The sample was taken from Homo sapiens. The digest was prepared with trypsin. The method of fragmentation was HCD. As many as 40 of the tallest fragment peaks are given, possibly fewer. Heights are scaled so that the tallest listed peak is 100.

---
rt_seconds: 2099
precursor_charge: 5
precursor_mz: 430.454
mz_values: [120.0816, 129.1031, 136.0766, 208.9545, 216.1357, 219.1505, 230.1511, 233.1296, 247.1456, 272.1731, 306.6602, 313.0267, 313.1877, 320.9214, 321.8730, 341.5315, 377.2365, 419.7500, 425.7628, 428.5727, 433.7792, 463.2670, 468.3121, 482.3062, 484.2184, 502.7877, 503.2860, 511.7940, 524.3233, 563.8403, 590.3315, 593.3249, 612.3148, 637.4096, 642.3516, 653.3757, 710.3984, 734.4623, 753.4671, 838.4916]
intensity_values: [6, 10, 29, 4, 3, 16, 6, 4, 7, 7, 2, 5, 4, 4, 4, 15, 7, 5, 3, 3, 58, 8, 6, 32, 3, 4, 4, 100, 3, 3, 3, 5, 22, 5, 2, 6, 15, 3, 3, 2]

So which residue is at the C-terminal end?
Arginine (R)

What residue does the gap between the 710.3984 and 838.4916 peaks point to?
Peak-to-peak difference 128.0932; matches lysine (K), residue mass 128.0950.

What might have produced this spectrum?
TKLGGKAPLPYPSKGPGNIPR
Confidence: 99%

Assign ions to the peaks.
Imm-Y 136.0766, int SK 216.1357, b2 230.1511, y2 272.1731, int PSK 313.1877, b10+++ 321.8730, y10+++ 341.5315, b8++ 377.2365, y8++ 419.7500, b9++ 433.7792, y9++ 463.2670, b10++ 482.3062, y10-H2O++ 502.7877, y10-H2O++ M+1 503.2860, y10++ 511.7940, b11++ 563.8403, y11++ 593.3249, y6 653.3757, y7 710.3984, b8 753.4671, y8 838.4916

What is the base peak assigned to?
m/z 511.7940, ion y10++, the last 10 residues (PSKGPGNIPR), charge 2+.

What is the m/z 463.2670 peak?
Peak m/z 463.2670 -> y9++: the last 9 residues (SKGPGNIPR), charge 2+.